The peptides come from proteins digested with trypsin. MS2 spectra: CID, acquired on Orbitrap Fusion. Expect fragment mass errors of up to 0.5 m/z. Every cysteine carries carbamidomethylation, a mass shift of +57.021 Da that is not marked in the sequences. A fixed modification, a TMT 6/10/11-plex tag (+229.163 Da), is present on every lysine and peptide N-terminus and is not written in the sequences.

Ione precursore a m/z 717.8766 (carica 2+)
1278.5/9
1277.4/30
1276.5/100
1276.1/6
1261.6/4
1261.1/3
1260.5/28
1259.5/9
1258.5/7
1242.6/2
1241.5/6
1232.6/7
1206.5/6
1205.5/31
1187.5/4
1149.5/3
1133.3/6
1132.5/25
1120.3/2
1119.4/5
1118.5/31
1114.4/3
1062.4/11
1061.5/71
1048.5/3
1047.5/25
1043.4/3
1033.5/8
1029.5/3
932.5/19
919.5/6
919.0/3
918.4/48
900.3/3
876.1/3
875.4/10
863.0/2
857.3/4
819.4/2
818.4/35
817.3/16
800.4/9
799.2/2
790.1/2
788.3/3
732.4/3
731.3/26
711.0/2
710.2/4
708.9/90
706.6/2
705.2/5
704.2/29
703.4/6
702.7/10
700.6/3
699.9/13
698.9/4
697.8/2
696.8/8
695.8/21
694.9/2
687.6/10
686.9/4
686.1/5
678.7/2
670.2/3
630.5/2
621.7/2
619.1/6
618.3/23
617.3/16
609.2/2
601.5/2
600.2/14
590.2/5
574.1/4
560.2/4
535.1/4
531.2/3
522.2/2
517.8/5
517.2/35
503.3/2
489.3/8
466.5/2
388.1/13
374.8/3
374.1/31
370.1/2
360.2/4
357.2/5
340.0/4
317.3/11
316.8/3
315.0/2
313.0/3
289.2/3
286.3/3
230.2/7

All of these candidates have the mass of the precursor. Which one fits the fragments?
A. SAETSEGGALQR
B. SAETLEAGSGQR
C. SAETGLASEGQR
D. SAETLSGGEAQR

Option D, SAETLSGGEAQR. Count of matched b and y ions: 13 for A, 14 for B, 14 for C and 20 for D.

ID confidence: 99%
Fragment matches: a1 (289.2) | b1 (317.3) | y3-NH3 (357.2) | a2 (360.2) | y3 (374.1) | b2 (388.1) | a3 (489.3) | y4 (503.3) | b3 (517.2) | y5 (560.2) | a4 (590.2) | b4-H2O or y6-NH3 (600.2) | y6 (617.3) | b4 (618.3) | b4 13C (619.1) | a5 (703.4) | y7 (704.2) | y7 13C (705.2) | precursor-H2O 2+ (708.9) | b5 (731.3) | b5 13C (732.4) | b6-H2O (800.4) | y8 (817.3) | b6 (818.4) | b6 13C (819.4) | b7-H2O (857.3) | b7 (875.4) | y9-H2O (900.3) | y9 (918.4) | b8 (932.5) | y10-H2O (1029.5) | a9 (1033.5) | b9-H2O (1043.4) | y10 (1047.5) | y10 13C (1048.5) | b9 (1061.5) | b9 13C (1062.4) | b10-H2O (1114.4) | y11 (1118.5) | y11 13C (1119.4) | b10 (1132.5) | a11 (1232.6) | b11 (1260.5)